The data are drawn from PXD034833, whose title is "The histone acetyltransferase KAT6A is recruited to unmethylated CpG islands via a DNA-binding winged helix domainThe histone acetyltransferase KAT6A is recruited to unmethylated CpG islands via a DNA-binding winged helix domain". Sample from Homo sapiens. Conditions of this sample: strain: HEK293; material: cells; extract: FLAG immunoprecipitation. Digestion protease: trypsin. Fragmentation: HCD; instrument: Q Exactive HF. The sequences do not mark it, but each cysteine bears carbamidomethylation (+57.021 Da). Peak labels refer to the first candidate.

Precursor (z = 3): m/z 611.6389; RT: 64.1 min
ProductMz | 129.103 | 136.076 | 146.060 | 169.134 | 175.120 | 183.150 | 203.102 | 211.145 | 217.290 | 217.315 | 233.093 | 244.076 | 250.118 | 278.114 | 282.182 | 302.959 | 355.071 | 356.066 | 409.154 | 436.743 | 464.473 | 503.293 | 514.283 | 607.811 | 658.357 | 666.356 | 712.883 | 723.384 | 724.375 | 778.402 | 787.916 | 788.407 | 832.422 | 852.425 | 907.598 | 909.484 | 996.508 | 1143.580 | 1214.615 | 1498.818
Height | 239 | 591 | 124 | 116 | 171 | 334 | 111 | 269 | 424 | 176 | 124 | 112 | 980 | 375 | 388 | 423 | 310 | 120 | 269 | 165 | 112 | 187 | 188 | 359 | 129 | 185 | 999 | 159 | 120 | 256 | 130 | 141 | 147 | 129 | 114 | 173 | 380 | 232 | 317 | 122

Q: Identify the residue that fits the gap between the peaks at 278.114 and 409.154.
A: A difference of 131.040 is observed; it matches methionine (M), residue mass 131.040.

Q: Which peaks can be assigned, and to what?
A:
175.120,y1
503.293,y5
666.356,y6
909.484,y8
996.508,y9
1143.580,y10
1214.615,y11
607.811,y11^2+
712.883,y13^2+
778.402,y14^2+
278.114,b2
409.154,b3
250.118,a2
183.150,int PL-CO
211.145,int PL
282.182,int PLA
136.076,imm(Y)

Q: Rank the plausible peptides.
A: NYMPLAFSDKYGLGTR, secure

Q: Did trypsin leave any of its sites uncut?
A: The count is 1, after K10.

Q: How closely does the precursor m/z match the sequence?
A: We calculate m/z 611.6382, so the error is +1.2 ppm.

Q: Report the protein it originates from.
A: Dynactin subunit 4 (DCTN4, Q9UJW0), residues 172 to 187.

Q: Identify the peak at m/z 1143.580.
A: Ion y10 is the peak at m/z 1143.580: the last 10 residues (FSDKYGLGTR), charge 1+.